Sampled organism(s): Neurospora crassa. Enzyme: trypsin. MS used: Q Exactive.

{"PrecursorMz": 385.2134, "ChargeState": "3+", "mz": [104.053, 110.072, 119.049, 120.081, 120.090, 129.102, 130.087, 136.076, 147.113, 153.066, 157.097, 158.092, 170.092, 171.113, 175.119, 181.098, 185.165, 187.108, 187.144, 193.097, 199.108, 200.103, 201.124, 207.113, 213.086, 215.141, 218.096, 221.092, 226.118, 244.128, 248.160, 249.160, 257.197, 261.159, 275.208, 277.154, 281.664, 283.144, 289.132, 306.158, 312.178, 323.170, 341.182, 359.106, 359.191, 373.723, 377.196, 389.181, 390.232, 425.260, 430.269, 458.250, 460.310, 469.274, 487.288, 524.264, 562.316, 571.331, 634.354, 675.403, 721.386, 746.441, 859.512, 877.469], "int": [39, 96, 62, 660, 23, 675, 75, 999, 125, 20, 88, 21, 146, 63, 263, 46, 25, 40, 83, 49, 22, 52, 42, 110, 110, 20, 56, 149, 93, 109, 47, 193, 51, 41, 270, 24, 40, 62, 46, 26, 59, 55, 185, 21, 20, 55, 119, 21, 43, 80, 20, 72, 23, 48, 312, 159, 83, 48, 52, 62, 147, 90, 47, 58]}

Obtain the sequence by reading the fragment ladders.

The neutral mass calculated from the precursor m/z 385.2134 and charge 3+ is 1152.618 Da.

Starting from water plus a proton (19.018), the y series reads from the C-terminus:
y1 147.113: +128.095 = K
y2 275.208: +128.095 = K
y3 390.232: +115.024 = D
y4 487.288: +97.056 = P
y5 634.354: +147.066 = F
y6 721.386: +87.032 = S
y 877.469: +156.083 = tentatively R, or G + V, order unknown
Whole peptide (MH+) minus the last y ion: 276.16 = tentatively L/I + Y, order unknown

Combined: <276.16><156.083>SFPDKK. These steps give only the mass of each gap.

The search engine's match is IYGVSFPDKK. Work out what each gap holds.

276.16 Da is IY, whose residues add up to 276.147.
156.083 Da is GV, whose residues add up to 156.090.
Calculated mass 1152.618 Da; observed 1152.618 Da.

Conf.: 0.99
Fragment assignments: 147.113 y1+, 275.208 y2+, 390.232 y3+, 487.288 y4+, 634.354 y5+, 721.386 y6+, 877.469 y8+, 277.154 b2+, 129.102 y1-H2O+, 130.087 y1-NH3+, 257.197 y2-H2O+, 187.108 y3-NH3++, 469.274 y4-H2O+, 249.160 a2+, 157.097 int(GV), 193.097 int(YG-CO), 213.086 int(PD), 221.092 int(YG), 244.128 int(DK), 341.182 int(PDK), 120.081 immonium F, 136.076 immonium Y